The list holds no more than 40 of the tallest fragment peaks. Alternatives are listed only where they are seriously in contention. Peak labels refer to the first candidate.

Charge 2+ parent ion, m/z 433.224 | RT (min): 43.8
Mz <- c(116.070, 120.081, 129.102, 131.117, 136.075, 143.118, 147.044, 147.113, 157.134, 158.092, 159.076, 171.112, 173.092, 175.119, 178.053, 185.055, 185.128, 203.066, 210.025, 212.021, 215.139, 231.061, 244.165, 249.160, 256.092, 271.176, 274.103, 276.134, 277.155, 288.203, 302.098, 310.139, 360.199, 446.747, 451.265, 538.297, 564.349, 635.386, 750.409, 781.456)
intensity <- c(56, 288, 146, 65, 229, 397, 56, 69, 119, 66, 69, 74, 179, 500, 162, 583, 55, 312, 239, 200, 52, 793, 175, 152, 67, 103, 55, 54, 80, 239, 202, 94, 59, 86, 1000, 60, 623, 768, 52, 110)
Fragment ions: 175.119 = y1+, 288.203 = y2+, 451.265 = y3+, 564.349 = y4+, 635.386 = y5+, 750.409 = y6+, 231.061 = b2+, 302.098 = b3+, 158.092 = y1-NH3+, 271.176 = y2-NH3+, 203.066 = a2+, 274.103 = a3+, 157.134 = int(AL-CO), 185.128 = int(AL), 249.160 = int(LY-CO), 277.155 = int(LY), 136.075 = imm(Y)
Interpretation: DDALYLR
Match probability: 0.99
Other candidates: none
Molecular formula: C38H60N10O13
Calculated mass: 864.4341 Da
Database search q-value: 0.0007
Precursor neutral mass: 864.433 Da
Residues whose order the peaks leave open: none

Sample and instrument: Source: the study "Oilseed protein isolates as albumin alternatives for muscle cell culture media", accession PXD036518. Alkaline extraction (pH 12.5), acid precipitation (pH 4.5), resolubilization at pH 7.2, 3 kDa ultrafiltration; DTT/IAA, S-trap trypsin digestion; nanoLC C18 100-min gradient, Orbitrap Exploris 480 DDA. Sample details: organism: Brassica napus; material: rapeseed protein isolate; extract: alkaline extraction, acid precipitation, soluble at pH 7.2, ultrafiltration 3 kDa. The digestion used trypsin. Note that the data were acquired on Orbitrap Exploris 480 with HCD fragmentation.